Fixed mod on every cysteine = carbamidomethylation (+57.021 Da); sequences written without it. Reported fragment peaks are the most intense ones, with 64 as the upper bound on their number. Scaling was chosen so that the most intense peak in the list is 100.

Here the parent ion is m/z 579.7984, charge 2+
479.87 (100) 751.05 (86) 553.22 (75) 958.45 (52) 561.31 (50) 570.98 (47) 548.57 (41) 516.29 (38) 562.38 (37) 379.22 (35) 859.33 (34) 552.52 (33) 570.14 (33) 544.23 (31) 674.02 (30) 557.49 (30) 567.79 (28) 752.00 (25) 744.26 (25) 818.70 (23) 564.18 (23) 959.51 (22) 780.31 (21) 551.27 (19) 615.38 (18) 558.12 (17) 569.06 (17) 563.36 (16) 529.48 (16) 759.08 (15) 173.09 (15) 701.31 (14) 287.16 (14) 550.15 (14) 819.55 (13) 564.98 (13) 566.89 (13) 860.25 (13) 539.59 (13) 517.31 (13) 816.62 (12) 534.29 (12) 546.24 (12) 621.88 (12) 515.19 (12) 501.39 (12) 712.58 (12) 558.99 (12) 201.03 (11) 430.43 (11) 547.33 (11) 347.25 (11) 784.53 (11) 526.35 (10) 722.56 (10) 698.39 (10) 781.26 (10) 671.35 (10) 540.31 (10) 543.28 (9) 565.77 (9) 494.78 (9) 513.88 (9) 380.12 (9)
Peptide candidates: {"TVVDEVHGFR": "99%"}
Mods: none
Chemical formula: C51H79N15O16
Share of listed intensity explained: 36%
Bonds covered: 7 of 9
Source protein: Dye-decolorizing peroxidase (dyp, I6Y4U9)
Protein positions: 128-137
Protein's organism: Mycobacterium tuberculosis
Order not fixed by the main ion series: G8-R10
Fragment ions:
a2	173.09
b2	201.03
y3	379.22
y3 iso1	380.12
y7^2	430.43
y8^2	479.87
y4	516.29
y4 iso1	517.31
y9^2	529.48
b5	544.23
parent-18^2	570.98
y5	615.38
y6	744.26
b7	780.31
b7 iso1	781.26
y7	859.33
y7 iso1	860.25
y8	958.45
y8 iso1	959.51

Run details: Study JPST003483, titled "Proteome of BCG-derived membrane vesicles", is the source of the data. The specimen is from Mycobacterium tuberculosis variant bovis BCG. Recorded for this sample: strain: BCG; material: membrane vesicles; extract: SDS-PAGE in-gel tryptic digest. Protein cleavage by trypsin. For these measurements the instrument was LTQ Orbitrap Velos Pro. Low-resolution MS/MS; allow 0.5 m/z on fragment masses.